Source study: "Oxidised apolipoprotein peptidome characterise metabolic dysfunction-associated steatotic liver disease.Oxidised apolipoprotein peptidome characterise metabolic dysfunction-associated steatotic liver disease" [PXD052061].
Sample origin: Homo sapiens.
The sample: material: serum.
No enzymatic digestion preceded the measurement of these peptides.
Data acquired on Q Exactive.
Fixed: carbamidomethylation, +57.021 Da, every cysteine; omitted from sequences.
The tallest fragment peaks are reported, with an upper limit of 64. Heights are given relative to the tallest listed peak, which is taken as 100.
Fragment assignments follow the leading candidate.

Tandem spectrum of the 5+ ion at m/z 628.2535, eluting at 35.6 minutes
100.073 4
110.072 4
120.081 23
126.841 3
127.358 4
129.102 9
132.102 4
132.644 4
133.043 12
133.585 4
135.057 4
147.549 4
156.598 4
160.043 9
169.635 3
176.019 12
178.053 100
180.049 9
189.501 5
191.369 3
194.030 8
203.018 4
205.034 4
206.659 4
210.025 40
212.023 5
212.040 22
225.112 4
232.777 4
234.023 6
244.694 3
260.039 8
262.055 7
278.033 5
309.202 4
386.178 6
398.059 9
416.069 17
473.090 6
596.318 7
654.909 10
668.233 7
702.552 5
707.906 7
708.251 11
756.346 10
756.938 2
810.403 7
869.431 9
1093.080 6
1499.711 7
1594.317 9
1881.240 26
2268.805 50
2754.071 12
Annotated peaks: y16(3+) = 707.906 | y17 = 2268.805 | y17(3+) = 756.938 | b3 = 386.178 | b5 = 596.318 | b6 = 756.346 | b7 = 869.431 | immonium H = 110.072 | immonium F = 120.081 | immonium C(cam) = 133.043
Putative peptide: THFPICIFCCGCCHRSKCGMCCKT - toss-up, 60%
Measured neutral mass: 3136.231 Da